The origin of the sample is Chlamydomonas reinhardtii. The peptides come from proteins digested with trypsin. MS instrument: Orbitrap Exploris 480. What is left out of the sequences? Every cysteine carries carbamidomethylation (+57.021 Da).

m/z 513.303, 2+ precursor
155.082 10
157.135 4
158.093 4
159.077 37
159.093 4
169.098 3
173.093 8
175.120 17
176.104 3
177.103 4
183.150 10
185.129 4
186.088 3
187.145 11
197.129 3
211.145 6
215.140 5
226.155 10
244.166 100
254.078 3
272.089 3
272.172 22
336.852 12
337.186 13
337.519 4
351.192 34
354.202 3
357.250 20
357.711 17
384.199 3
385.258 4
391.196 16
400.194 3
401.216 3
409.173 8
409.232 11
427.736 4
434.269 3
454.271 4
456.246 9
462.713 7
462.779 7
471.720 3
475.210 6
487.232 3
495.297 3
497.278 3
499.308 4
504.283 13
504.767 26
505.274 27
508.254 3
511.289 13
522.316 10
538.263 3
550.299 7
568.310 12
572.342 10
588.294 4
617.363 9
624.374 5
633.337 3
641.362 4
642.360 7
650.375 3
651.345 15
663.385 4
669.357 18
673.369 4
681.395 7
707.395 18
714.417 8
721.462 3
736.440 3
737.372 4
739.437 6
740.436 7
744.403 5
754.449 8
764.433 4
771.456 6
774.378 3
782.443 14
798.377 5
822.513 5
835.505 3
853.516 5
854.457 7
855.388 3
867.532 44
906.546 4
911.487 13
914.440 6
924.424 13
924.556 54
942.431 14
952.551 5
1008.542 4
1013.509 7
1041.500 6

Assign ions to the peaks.
159.077 (b2); 226.155 (y2-H2O); 244.166 (y2); 357.250 (y3); 434.269 (y8++); 454.271 (y4); 462.779 (y9++); 572.342 (b6); 641.362 (a7); 651.345 (b7-H2O); 669.357 (b7); 739.437 (y7); 754.449 (a8); 764.433 (b8-H2O); 782.443 (b8); 867.532 (y8); 906.546 (y9-H2O); 924.556 (y9)

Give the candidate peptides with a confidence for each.
TGKTALD(-18.01)LPK
Estimated confidence: highly likely, 90%

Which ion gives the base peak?
At m/z 244.166: y2, corresponding to the last 2 residues (PK), charge 1+.

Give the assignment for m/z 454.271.
Identity of m/z 454.271: y4 - the last 4 residues (DLPK), charge 1+.

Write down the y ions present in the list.
y2, y3, y4, y7, y8 and y9.

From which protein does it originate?
Photosystem II CP47 reaction center protein (psbB, P37255), residues 128 to 137.